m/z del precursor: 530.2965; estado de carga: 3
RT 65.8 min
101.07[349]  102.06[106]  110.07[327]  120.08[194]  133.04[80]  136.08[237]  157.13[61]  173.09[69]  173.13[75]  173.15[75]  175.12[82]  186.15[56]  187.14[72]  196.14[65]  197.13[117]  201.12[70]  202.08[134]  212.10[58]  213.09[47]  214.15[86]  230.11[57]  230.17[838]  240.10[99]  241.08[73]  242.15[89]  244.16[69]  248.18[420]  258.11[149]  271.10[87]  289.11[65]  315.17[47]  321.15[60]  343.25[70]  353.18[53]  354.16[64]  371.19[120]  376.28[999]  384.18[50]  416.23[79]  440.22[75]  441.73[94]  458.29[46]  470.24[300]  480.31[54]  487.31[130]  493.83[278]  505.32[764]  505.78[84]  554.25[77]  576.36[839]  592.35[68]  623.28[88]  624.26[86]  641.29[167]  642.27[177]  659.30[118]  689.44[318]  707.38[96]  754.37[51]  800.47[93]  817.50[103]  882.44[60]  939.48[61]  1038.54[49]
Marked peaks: 376.28 is y1 +K[TMT6plex], 505.32 is y2 +E, 576.36 is y3 +A, 689.44 is y4 +I, 817.50 is y5 +Q, 258.11 is b2 +QE, 371.19 is b3 +L, 659.30 is b6 +SNS, 487.31 is y2-H2O, 244.16 is y2-H2O²⁺, 800.47 is y5-NH3, 240.10 is b2-H2O, 241.08 is b2-NH3, 353.18 is b3-H2O, 354.16 is b3-NH3, 440.22 is b4-H2O, 554.25 is b5-H2O, 641.29 is b6-H2O, 642.27 is b6-NH3, 754.37 is b7-H2O, 882.44 is b8-H2O, 101.07 is a1, 230.11 is a2, 173.13 is int LS-CO, 201.12 is int LS, 202.08 is int SN, 214.15 is int LQ-CO, 242.15 is int LQ, 271.10 is int SNS-H2O, 289.11 is int SNS, 315.17 is int LSN, 102.06 is E immonium, 230.17 is cleaved tag
Suggested sequence: QELSNSLQIAEK[TMT6plex]
Confidence in the match: almost certain
Competing matches: n/a
Elemental formula: C65[13C]4H118N17[15N]O24
Precursor error: +0.4 ppm
Bonds covered: 8 of 11
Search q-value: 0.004
Protein match: Clusterin (CLU, P25473)
Location: 321-332
Neutral mass: 1587.868 Da

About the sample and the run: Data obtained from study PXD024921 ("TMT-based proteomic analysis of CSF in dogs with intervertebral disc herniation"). The sample is from Canis lupus familiaris. CSF proteins (35 µg) reduced, alkylated, acetone-precipitated, trypsin-digested, TMT 10-plex labelled with pooled internal standard (131); nano-LC on 50 cm PepMap C18, 120 min gradient, Q Exactive Plus positive DDA Top8. Recorded for this sample: material: cerebrospinal fluid; multiplexed groups: intervertebral disc herniation and healthy control, with pooled internal standard. Cleaved with trypsin. The data come from Q Exactive Plus.